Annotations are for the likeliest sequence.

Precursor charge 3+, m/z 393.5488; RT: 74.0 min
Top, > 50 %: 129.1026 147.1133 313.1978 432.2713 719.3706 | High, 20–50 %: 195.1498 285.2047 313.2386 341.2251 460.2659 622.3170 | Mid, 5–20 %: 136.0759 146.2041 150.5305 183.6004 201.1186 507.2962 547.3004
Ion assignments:
- y1-H2O+, 129.1026
- y1+, 147.1133
- a3+, 285.2047
- b3+, 313.1978
- a4+, 432.2713
- b4+, 460.2659
- y4+, 507.2962
- y5+, 622.3170
- y6+, 719.3706
Proposed peptide: RGVFPDNFVK
Match confidence: 99%
PTMs: none
Formula: C55H83N15O14
Precursor mass error: +0.2 ppm
Intensity explained: 73%
Taxon: Mus musculus
Observed mass: 1177.625 Da

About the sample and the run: Sample origin: Mus musculus. Cleavage enzyme: trypsin. Peptides were fragmented with HCD and the spectra were recorded on Orbitrap Exploris 480.